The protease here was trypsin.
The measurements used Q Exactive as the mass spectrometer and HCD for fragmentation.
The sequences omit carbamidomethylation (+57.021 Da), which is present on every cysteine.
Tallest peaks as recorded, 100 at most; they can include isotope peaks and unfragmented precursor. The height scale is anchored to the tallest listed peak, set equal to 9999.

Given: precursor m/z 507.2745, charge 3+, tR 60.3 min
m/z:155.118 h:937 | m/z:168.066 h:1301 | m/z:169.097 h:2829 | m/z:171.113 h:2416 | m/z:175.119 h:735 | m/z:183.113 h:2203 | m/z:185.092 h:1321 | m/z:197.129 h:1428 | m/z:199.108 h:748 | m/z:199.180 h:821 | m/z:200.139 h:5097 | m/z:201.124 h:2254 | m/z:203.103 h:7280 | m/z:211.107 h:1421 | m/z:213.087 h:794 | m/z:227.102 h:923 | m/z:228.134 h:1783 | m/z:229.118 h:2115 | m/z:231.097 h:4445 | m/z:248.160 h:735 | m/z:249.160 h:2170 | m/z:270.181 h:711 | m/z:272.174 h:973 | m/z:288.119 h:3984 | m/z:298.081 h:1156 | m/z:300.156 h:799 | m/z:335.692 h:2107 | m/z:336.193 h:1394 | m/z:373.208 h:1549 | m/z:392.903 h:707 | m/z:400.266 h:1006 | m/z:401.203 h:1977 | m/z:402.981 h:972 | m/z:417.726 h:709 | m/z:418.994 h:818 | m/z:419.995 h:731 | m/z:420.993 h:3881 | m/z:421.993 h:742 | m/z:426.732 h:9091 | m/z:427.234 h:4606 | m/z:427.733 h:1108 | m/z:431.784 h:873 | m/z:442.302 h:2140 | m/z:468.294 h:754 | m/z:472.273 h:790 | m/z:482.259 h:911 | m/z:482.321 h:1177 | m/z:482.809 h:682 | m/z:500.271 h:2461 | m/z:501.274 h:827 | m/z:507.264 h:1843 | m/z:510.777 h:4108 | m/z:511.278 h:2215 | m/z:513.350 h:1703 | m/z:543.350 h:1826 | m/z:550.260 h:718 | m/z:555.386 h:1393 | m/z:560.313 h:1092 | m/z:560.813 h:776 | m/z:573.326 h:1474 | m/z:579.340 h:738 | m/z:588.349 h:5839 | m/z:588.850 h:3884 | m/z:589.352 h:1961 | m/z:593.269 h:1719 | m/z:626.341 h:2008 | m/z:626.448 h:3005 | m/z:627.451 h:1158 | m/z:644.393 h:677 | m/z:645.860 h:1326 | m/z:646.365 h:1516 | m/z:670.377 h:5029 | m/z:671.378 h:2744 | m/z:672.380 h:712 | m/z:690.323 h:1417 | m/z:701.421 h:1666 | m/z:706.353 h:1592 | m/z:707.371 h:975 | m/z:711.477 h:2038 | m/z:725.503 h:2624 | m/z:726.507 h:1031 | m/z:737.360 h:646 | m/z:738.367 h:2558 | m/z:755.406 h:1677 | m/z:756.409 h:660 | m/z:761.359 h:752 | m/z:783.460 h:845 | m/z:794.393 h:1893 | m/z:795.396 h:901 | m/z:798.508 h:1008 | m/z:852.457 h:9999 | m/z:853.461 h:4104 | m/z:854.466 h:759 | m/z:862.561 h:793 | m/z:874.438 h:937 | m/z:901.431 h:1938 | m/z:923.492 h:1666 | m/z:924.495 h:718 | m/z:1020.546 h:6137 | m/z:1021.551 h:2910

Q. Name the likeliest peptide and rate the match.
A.
  TEGIVPAPESAHAIK - confident

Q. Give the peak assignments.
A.
a2: 203.103
b2-H2O: 213.087
b2: 231.097
internal-GIV: 270.181
b3: 288.119
internal-EGI: 300.156
a4: 373.208
b4: 401.203
y8-H2O^2: 417.726
y8^2: 426.732
y8^2 13C: 427.234
y8^2 13C2: 427.733
y4: 468.294
a5: 472.273
b5-H2O: 482.259
b5: 500.271
b5 13C: 501.274
y10^2: 510.777
y10^2 13C: 511.278
y11^2: 560.313
y11^2 13C: 560.813
internal-PESAHA: 593.269
y7: 755.406
y7 13C: 756.409
y8: 852.457
y8 13C: 853.461
y8 13C2: 854.466
y9: 923.492
y9 13C: 924.495
y10: 1020.546
y10 13C: 1021.551
Likely interfering peptide: NLDPDTHVIIKPR, charge 3, m/z 506.62; its peaks: y1 175.119, b2 228.134, y3 400.266, y4 513.350, y6 725.503, y7 862.561